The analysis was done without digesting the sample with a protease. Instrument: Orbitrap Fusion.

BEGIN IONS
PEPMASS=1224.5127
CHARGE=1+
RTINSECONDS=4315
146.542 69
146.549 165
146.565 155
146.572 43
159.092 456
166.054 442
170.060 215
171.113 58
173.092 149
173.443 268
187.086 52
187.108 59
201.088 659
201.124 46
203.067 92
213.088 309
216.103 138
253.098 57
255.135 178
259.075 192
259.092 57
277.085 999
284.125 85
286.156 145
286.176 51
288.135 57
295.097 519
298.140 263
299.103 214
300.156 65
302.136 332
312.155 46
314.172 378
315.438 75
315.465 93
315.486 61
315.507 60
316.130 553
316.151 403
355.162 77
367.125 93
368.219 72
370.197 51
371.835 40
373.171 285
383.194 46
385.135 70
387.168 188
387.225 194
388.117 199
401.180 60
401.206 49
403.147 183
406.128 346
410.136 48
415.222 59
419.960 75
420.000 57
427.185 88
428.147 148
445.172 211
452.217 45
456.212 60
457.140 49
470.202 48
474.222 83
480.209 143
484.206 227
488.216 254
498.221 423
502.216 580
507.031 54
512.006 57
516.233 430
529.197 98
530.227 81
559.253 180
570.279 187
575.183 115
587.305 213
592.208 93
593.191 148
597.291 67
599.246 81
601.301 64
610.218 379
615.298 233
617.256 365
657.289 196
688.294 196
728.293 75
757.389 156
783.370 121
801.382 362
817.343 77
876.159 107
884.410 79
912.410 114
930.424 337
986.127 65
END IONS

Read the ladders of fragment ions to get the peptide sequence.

For the precursor at m/z 1224.5127 in charge state 1+, the neutral mass is 1223.505 Da.

y ions in order from the C-terminus, measured from water plus a proton (19.018):
y1 166.054: +147.036 = M(+15.99)
y2 295.097: +129.043 = E
y4 610.218: +315.121 = a gap that fits E + W (order open)
Going from the last y ion to the whole peptide (MH+): 614.29 = an unresolved gap

b series read N-terminus first; origin at a proton (1.007):
b2 201.088: +200.081 = a gap that fits A + E, or C + P (order open)
b3 314.172: +113.084 = L/I
b4 401.206: +87.034 = S
b5 516.233: +115.027 = D
b6 615.298: +99.065 = V
b7 801.382: +186.084 = W
b8 930.424: +129.042 = E
Difference between MH+ less water and the last b ion: 276.08 = a gap that fits E + M(+15.99) (order open)

Putting the steps together: <gap 200.081>LSDVWEEM[Oxidation]. This is not a full sequence. Mass does not tell L from I, so L stands for either.

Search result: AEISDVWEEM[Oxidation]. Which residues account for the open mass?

AE weighs 200.080, for the gap of 200.081.
Peptide mass: 1223.502 Da (calculated).

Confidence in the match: confident
Fragment assignments: 166.054 [y1], 295.097 [y2], 610.218 [y4], 201.088 [b2], 314.172 [b3], 401.206 [b4], 516.233 [b5], 615.298 [b6], 801.382 [b7], 930.424 [b8], 277.085 [y2-H2O], 406.128 [y3-H2O], 592.208 [y4-H2O], 498.221 [b5-H2O], 597.291 [b6-H2O], 783.370 [b7-H2O], 912.410 [b8-H2O], 173.092 [a2], 286.176 [a3], 587.305 [a6], 284.125 [SDV-H2O internal], 298.140 [ISD-H2O internal], 302.136 [SDV internal], 316.151 [ISD internal], 401.180 [DVW internal], 415.222 [ISDV internal], 445.172 [WEE internal], 488.216 [SDVW internal], 530.227 [DVWE internal], 159.092 [imm(W)]